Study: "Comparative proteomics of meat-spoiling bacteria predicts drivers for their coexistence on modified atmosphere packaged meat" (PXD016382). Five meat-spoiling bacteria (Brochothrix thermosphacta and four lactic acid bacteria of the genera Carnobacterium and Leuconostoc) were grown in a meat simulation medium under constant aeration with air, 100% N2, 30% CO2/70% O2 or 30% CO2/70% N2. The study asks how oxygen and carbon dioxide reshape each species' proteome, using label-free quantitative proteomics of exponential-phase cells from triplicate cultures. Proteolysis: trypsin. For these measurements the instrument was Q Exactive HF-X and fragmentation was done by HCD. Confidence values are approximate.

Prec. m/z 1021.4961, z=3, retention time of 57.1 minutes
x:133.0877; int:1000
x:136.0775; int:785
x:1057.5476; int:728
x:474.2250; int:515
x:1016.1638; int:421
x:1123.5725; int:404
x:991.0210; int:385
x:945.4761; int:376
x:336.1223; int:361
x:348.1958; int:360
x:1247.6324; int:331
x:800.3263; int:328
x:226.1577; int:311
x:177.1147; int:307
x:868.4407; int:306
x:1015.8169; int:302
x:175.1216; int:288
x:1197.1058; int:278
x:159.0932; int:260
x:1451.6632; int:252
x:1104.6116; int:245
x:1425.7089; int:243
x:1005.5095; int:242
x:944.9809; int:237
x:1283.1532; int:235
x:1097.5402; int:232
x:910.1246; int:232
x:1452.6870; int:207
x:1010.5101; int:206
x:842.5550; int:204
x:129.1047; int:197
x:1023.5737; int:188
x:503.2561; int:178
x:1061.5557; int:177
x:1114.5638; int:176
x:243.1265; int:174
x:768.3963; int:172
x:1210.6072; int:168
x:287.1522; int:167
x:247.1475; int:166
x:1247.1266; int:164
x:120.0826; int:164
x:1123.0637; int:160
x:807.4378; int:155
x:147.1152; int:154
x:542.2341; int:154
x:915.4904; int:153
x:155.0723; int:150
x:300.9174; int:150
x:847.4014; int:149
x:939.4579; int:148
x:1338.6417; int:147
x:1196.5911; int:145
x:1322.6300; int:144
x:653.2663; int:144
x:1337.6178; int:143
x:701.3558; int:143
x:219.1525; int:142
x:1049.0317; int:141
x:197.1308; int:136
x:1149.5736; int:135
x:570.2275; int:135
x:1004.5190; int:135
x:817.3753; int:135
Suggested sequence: N[+0.9840]GYYATFMPKPVAGINGSGMHTNMSLFR
Assignment confidence: 85%
PTMs: deamidation on N1
Chemical formula: C136H204N36O39S3
Monoisotopic mass: 3061.4249 Da
Matched intensity: 44%
Order not fixed by the main ion series: N1-Y3, Y4-A5, P9-K10, P11-I15, G17-M20, T22-F27
Fragment matches: imm(Y) at 136.08 | y(20)++ at 1057.55 | y(21)++ 13C at 1123.57 | y(18)++ 13C at 945.48 | b(3)+ at 336.12 | internal SLF at 348.20 | y(23)++ 13C at 1247.63 | b(7)-H2O+ at 800.33 | y(7)+ at 868.44 | parent-NH3+++ at 1015.82 | y(1)+ at 175.12 | y(13)+ at 1451.66 | y(8)+ at 1005.51 | y(18)++ at 944.98 | y(8)++ at 503.26 | y(21)-NH3++ at 1114.56 | y(23)++ at 1247.13 | imm(F) at 120.08 | y(21)++ at 1123.06 | a(5)+ at 542.23 | y(22)++ at 1196.59 | b(6)-H2O+ at 653.27 | y(12)+ at 1337.62 | y(20)-NH3++ at 1049.03 | b(5)+ at 570.23